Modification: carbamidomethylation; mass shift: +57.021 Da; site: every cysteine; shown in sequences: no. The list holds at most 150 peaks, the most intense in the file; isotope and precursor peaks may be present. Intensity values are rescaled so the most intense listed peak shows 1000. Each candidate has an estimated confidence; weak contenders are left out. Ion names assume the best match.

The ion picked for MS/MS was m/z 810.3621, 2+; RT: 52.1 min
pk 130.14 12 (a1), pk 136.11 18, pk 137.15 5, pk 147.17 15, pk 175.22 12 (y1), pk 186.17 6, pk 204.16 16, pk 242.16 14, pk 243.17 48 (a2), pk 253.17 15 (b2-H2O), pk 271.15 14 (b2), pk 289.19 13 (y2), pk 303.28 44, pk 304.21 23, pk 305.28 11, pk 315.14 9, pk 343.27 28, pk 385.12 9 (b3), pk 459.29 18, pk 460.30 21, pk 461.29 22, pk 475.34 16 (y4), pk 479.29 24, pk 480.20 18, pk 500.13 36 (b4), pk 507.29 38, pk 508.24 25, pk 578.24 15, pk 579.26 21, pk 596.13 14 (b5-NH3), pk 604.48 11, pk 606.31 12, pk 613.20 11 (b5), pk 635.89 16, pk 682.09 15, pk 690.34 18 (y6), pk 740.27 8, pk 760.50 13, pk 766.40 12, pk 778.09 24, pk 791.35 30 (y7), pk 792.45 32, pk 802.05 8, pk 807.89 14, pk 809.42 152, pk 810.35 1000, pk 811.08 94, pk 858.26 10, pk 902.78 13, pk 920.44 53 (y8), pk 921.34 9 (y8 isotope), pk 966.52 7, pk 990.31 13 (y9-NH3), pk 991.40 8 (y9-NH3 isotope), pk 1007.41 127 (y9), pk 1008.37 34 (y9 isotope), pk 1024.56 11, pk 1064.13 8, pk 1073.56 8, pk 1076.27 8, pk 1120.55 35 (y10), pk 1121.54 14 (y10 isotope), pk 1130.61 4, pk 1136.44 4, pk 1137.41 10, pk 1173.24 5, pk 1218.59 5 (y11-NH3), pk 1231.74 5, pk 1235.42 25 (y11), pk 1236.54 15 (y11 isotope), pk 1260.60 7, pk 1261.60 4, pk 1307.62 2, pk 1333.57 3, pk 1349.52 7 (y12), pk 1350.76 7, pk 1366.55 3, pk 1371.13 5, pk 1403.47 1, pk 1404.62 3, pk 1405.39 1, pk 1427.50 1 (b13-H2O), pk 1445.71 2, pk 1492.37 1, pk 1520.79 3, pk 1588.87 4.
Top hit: (ac)-DLNDLSETTNGENR, probability 0.80
Observed mass: 1618.710 Da

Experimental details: In terms of species, the sample is from Danio rerio. Recorded for this sample: material: extracellular vesicles. The peptides come from proteins digested with trypsin. Measured on LTQ Orbitrap (HCD). Fragment tolerance: 0.5 m/z.